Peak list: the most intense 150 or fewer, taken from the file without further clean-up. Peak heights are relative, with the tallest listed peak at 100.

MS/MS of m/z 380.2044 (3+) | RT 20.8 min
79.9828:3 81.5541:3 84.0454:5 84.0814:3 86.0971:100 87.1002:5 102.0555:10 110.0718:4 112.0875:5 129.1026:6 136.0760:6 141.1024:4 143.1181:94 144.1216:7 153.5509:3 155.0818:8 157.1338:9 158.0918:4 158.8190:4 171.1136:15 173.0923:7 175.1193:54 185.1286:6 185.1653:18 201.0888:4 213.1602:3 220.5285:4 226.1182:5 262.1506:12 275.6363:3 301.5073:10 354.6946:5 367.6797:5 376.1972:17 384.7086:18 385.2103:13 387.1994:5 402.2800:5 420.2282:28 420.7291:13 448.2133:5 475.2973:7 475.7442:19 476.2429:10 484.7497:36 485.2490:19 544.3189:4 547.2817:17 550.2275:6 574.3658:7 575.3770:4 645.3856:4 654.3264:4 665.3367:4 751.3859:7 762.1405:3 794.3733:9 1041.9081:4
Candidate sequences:
1. GLEAPQRPDR, 0.99
PTMs: none | Formula: C47H79N17O16 | Precursor error: +2.0 ppm | Intensity explained: 72% | Backbone bonds with an ion: 5 of 9 | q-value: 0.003 | Measured neutral mass: 1137.591 Da
Labelled peaks: 84.0454 -> immonium E-H2O | 86.0971 -> immonium L/I | 87.1002 -> immonium L/I isotope | 102.0555 -> immonium E | 112.0875 -> immonium R-NH3 | 143.1181 -> a2 | 144.1216 -> a2 isotope | 158.0918 -> y1-NH3 | 171.1136 -> b2 | 173.0923 -> internal EA-CO | 175.1193 -> y1 | 201.0888 -> internal EA | 226.1182 -> internal PQ | 376.1972 -> y6-NH3++ | 384.7086 -> y6++ | 385.2103 -> y6++ isotope | 387.1994 -> y3 | 420.2282 -> y7++ | 420.7291 -> y7++ isotope | 475.7442 -> y8-H2O++ | 476.2429 -> y8-H2O++ isotope | 484.7497 -> y8++ | 485.2490 -> y8++ isotope | 654.3264 -> y5-NH3 | 751.3859 -> y6-NH3

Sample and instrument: Biological source: Streptomyces peucetius subsp. caesius. Protease used: trypsin. Spectra from Q Exactive HF, fragmentation method HCD.